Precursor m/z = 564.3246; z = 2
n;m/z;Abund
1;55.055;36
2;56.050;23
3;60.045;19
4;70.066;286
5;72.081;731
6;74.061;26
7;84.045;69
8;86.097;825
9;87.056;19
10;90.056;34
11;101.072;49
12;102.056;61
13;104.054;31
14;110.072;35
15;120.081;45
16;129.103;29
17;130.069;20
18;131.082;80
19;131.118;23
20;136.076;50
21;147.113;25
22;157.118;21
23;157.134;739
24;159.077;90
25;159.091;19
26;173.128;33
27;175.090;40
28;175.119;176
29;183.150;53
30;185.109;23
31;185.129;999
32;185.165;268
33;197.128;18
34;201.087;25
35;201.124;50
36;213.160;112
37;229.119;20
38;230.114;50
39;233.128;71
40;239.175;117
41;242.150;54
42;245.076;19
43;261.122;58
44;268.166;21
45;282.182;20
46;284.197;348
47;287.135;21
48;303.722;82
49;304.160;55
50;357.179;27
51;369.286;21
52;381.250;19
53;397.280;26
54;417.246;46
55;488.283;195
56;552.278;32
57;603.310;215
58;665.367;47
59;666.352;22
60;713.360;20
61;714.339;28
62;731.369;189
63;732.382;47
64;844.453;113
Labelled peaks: 175.119 [y1 +R], 304.160 [y2 +E], 417.246 [y3 +L], 488.283 [y4 +A], 603.310 [y5 +D], 731.369 [y6 +Q], 844.453 [y7 +L], 185.129 [b2 +AL], 284.197 [b3 +V], 397.280 [b4 +L], 287.135 [y2-NH3], 713.360 [y6-H2O], 714.339 [y6-NH3], 357.179 [y6-H2O 2+], 157.134 [a2], 369.286 [a4], 185.165 [internal LV-CO], 213.160 [internal LV], 242.150 [internal LQ], 72.081 [imm. V], 84.045 [imm. E-H2O], 86.097 [imm. L/I], 101.072 [imm. Q], 102.056 [imm. E]
Top hit: ALVLQDALER
Confidence in the match: very strong, 99%
Modified residues: none
Chemical formula: C49H86N14O16
Precursor mass error: +0.0 ppm
Explained intensity: 75%
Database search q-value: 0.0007
Source protein: Uridylate kinase (pyrH, A0A3F3GXV0)
Location: 85-94
Species: Fructobacillus tropaeoli
Observed mass: 1126.635 Da
Cleavage: one end was not made by the enzyme
Stretches of unproven order: A1-L2

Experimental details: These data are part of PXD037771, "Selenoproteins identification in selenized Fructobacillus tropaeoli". The sample was obtained from Fructobacillus tropaeoli. Sample details: strain: CRL 2034; material: cell-free extract; medium: MRSf; time: 24 h growth; extract: size-exclusion chromatography selenium peak fraction, trypsin digest. Enzymatic digestion was performed using trypsin. Fragmentation by HCD; spectra measured on Q Exactive HF.